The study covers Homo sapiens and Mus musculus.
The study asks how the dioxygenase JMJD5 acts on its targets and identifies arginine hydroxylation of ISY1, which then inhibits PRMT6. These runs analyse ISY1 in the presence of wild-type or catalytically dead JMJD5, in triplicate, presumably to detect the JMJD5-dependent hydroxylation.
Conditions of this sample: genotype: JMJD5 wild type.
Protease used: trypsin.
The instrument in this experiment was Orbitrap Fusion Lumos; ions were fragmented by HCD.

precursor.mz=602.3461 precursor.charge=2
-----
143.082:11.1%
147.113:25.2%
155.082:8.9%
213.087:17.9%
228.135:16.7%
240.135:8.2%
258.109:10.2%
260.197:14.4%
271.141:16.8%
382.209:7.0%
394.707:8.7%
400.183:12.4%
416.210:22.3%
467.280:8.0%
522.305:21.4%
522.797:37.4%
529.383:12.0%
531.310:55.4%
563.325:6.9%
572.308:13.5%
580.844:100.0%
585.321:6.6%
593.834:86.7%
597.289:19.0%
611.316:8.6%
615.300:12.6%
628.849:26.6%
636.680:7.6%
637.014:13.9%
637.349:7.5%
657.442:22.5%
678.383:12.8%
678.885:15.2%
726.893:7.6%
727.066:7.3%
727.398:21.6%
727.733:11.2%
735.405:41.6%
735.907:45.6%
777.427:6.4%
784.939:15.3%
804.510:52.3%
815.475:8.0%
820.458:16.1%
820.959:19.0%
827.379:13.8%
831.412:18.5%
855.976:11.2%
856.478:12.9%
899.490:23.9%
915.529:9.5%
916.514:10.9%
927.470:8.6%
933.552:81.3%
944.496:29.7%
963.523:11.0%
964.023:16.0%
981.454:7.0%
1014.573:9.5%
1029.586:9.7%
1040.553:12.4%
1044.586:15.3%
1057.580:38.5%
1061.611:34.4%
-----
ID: [Carbamyl]-VQEFQRLLK
P(correct): 85%
Modifications: carbamylation on the N-terminus
Molecular formula: C54H90N16O15
Calculated mass: 1202.6772 Da
Share of listed intensity explained: 51%
From protein: RalA-binding protein 1 (RALBP1, Q15311)
Protein positions: 300-308
Order not shown by the fragments: none
Ions assigned:
b1: 143.082
y1: 147.113
int(QE): 258.109
y2: 260.197
b2: 271.141
b3: 400.183
b6++: 416.210
y7++: 467.280
y8-H2O++: 522.305
y8-NH3++: 522.797
y4: 529.383
y8++: 531.310
precursor-NH3++: 593.834
y5: 657.442
y6: 804.510
b6: 831.412
b7-NH3: 927.470
y7: 933.552
b7: 944.496
a8: 1029.586
b8-NH3: 1040.553
y8-NH3: 1044.586
b8: 1057.580
y8: 1061.611